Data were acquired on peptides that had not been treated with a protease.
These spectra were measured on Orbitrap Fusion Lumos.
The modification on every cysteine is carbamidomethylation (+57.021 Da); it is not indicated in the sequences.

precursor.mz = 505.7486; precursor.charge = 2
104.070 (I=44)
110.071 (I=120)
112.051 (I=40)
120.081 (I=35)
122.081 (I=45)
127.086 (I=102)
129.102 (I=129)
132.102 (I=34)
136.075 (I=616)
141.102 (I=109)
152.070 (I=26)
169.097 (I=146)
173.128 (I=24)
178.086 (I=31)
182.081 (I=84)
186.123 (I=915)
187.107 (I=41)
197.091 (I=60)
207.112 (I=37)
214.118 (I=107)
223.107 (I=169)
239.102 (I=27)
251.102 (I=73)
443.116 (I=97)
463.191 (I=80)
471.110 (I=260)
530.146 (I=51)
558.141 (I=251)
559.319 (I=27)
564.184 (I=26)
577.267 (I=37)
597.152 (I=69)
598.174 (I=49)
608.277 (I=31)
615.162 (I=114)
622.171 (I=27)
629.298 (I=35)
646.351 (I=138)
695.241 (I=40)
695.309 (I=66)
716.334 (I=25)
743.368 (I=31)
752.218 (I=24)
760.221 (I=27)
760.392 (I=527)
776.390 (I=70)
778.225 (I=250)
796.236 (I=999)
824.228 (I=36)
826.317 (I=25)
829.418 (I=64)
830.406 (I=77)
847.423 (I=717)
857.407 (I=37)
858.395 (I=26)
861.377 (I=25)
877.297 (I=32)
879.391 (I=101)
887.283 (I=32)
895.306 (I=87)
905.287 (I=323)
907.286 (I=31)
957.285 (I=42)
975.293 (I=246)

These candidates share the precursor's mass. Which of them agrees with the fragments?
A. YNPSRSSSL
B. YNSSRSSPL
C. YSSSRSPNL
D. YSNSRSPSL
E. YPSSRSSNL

Which one? D, YSNSRSPSL.

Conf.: near certain
Peaks accounted for: 132.102 -> y1; 136.075 -> immonium Y; 223.107 -> a2; 251.102 -> b2; 559.319 -> y5; 608.277 -> b5; 646.351 -> y6; 695.309 -> b6; 743.368 -> y7-NH3; 760.392 -> y7; 829.418 -> y8-H2O; 830.406 -> y8-NH3; 847.423 -> y8; 861.377 -> b8-H2O; 879.391 -> b8